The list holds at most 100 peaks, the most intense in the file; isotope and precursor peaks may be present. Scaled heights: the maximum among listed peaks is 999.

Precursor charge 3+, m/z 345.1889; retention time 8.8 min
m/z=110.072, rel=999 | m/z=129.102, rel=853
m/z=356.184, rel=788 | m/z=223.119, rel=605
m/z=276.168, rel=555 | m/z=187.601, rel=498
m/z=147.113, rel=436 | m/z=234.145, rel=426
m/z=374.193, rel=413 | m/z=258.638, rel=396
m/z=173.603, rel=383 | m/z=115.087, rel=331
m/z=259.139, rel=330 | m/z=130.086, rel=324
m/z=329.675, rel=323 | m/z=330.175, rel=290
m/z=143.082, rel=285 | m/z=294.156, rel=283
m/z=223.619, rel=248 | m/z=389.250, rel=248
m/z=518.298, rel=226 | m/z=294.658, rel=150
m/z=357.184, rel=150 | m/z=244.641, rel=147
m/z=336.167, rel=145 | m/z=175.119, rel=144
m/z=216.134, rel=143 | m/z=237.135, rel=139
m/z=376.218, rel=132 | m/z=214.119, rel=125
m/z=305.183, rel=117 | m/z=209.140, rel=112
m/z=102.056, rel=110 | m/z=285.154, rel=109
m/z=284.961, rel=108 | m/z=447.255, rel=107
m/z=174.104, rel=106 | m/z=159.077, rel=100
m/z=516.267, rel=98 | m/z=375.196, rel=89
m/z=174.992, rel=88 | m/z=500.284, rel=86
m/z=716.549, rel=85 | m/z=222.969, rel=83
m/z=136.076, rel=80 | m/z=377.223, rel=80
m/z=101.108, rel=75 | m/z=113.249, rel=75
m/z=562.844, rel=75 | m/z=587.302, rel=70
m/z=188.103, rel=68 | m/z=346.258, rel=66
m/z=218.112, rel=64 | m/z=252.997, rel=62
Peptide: HVHAAAAAASK
Certainty: very high, 99%
Mods: none; Calculated mass: 1032.5465 Da; Precursor error: -1.6 ppm; Share of listed intensity explained: 74%; Cleavages seen: 9 of 10; Organism: Oryza sativa; Neutral mass: 1032.545 Da
Annotated peaks:
110.072 → imm(H)
129.102 → y1-H2O
356.184 → b3-H2O
223.119 → b4^2+
187.601 → b3^2+
147.113 → y1
234.145 → y2
374.193 → b3
258.638 → b5^2+
115.087 → int. AA-CO
130.086 → y1-NH3
329.675 → b7^2+
143.082 → int. AA
294.156 → b6^2+
223.619 → b4^2+ 13C
518.298 → y6
294.658 → b6^2+ 13C
357.184 → b3-H2O 13C
216.134 → y2-H2O
237.135 → b2
376.218 → y4
214.119 → int. AAA
305.183 → y3
209.140 → a2
285.154 → b6-H2O^2+
447.255 → y5
159.077 → int. AS
516.267 → b5
375.196 → b3 13C
500.284 → y6-H2O
101.108 → imm(K)
587.302 → b6
188.103 → b3^2+ 13C

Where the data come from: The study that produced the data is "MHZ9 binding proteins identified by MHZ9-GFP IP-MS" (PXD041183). Species sampled: Oryza sativa. The sample: material: etiolated seedlings; treatment: ethylene; dose: 10 μL/L; time: 8 h ethylene, 2-day-old seedlings; extract: GFP-Trap immunoprecipitation. Digestion: trypsin. The instrument in this experiment was Q Exactive.